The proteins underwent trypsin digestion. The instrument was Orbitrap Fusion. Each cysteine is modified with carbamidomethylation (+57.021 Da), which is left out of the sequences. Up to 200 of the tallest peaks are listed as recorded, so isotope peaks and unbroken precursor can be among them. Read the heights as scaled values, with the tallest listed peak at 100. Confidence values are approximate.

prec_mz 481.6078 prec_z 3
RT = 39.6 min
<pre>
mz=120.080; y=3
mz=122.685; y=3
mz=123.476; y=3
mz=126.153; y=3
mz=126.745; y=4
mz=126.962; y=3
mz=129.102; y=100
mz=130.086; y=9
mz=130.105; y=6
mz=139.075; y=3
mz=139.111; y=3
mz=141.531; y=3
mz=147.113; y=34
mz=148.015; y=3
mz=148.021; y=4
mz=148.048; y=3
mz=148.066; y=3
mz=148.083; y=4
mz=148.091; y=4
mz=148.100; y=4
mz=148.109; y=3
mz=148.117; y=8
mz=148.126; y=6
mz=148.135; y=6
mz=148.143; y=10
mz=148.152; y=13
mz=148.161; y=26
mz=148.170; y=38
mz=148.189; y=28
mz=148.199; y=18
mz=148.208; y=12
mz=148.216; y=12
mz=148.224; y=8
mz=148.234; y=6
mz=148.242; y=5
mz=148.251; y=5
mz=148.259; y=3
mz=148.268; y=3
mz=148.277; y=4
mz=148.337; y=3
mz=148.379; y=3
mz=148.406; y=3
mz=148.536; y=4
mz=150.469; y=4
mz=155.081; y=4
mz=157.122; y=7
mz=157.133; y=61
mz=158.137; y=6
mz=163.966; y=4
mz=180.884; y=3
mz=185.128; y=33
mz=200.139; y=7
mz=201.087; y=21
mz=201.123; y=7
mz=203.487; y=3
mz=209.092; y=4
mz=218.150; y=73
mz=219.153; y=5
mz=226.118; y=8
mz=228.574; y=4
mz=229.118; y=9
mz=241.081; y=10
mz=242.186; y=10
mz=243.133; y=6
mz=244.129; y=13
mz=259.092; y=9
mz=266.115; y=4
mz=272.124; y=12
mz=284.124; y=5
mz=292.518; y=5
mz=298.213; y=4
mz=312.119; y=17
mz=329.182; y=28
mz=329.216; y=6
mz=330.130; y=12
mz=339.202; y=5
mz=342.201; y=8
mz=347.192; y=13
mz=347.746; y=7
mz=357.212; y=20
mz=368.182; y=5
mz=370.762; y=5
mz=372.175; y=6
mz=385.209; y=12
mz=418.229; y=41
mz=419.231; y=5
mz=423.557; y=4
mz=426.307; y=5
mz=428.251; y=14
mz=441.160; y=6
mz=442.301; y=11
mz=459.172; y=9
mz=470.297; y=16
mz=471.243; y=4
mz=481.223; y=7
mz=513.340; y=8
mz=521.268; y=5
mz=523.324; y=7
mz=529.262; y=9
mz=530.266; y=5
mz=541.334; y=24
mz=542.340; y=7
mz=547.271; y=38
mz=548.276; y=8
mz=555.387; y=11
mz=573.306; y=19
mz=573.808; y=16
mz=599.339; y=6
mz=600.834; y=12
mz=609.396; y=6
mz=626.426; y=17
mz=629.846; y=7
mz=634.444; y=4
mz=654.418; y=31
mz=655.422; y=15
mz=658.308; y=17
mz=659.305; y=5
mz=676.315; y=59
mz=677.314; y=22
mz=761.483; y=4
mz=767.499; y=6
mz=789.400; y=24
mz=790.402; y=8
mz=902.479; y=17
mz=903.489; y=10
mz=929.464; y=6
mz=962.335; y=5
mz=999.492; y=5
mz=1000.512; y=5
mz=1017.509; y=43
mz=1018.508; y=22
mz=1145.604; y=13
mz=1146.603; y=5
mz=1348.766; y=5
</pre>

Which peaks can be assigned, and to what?
147.113 y1 +K
218.150 y2 +A
347.192 y3 +E
418.229 y4 +A
547.271 y5 +E
676.315 y6 +E
789.400 y7 +L
902.479 y8 +L
1017.509 y9 +D
1145.604 y10 +K
573.306 y10++
629.846 y11++ +I
185.128 b2 +IA
298.213 b3 +I
426.307 b4 +K
541.334 b5 +D
654.418 b6 +L
767.499 b7 +L
129.102 y1-H2O
130.086 y1-NH3
200.139 y2-H2O
201.123 y2-NH3
329.182 y3-H2O
529.262 y5-H2O
658.308 y6-H2O
999.492 y9-H2O
523.324 b5-H2O
157.133 a2
513.340 a5
626.426 a6
201.087 int. EA
229.118 int. DL
241.081 int. EE-H2O
242.186 int. IK
243.133 int. LE
244.129 int. KD
259.092 int. EE
272.124 int. AEA
312.119 int. EEA-H2O
330.130 int. EEA
342.201 int. DLL
357.212 int. IKD
372.175 int. LEE
428.251 int. AIKD
459.172 int. EEAE
470.297 int. IKDL
471.243 int. DLLE
130.105 y1-H2O 13C
158.137 a2 13C
219.153 y2 13C
419.231 y4 13C
530.266 y5-H2O 13C
542.340 b5 13C
548.276 y5 13C
573.808 y10++ 13C
655.422 b6 13C
677.314 y6 13C
790.402 y7 13C
903.489 y8 13C
1018.508 y9 13C
1146.603 y10 13C

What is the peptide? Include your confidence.
IAIKDLLEEAEAK
How sure: 0.99

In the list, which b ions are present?
b2, b3, b4, b5, b6 and b7.

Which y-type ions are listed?
y1, y2, y3, y4, y5, y6, y7, y8, y9, y10 and y11.

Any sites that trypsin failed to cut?
Yes: after K4 (1 in all).

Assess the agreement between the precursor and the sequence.
Using the theoretical m/z of 481.6082, one obtains an error of -0.9 ppm.